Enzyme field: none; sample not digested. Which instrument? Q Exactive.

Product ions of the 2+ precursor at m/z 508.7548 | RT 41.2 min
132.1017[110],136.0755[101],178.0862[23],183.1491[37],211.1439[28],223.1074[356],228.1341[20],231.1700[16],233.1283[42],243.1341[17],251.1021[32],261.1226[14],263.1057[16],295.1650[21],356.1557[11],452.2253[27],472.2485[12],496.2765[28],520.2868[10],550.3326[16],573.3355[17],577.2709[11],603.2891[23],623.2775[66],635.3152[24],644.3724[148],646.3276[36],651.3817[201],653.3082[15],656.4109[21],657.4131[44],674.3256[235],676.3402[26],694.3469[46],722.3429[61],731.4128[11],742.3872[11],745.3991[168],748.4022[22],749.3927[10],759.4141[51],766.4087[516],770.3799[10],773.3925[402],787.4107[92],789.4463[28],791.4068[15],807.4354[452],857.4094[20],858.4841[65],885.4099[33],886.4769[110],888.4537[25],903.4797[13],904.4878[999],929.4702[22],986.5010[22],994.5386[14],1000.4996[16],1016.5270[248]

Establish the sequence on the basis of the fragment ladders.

The precursor at m/z 508.7548 with charge 2+ has a neutral mass of 1015.495 Da.

y ions read from the C-terminal end; the starting point is water plus a proton (19.018):
y1 132.1017: +113.0839 = L/I
y2 295.1650: +163.0633 = Y
y4 550.3326: +255.1676 = maybe R + V; order not shown
y5 651.3817: +101.0491 = T
y6 766.4087: +115.0270 = D
y7 929.4702: +163.0615 = Y
Interval from the last y ion to the full peptide (MH+): 87.03 = S

Series: b; read from: N-terminus; start: a proton (1.007):
b2 251.1021: +250.0948 = maybe C + F, or S + Y; order not shown
b? 623.2775: +372.1754 = a gap consistent with W + W
b? 722.3429: +99.0654 = V
b? 885.4099: +163.0670 = Y
Delta mass, final b ion to full peptide (MH+ minus water): 113.08 = L/I

From b 623.2775, y 550.3326 and the neutral mass: 156.10 = R

Answer: the peptide is SYDTRVYI, with calculated mass 1015.497 Da. The ladders do not distinguish L from I.

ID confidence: 99%
Annotated peaks:
  132.1017 y1
  136.0755 Imm-Y
  223.1074 a2
  251.1021 b2
  295.1650 y2
  472.2485 DTRV internal
  520.2868 TRVY internal
  550.3326 y4
  623.2775 b5
  651.3817 y5
  694.3469 a6
  722.3429 b6
  748.4022 y6-H2O
  766.4087 y6
  857.4094 a7
  885.4099 b7
  929.4702 y7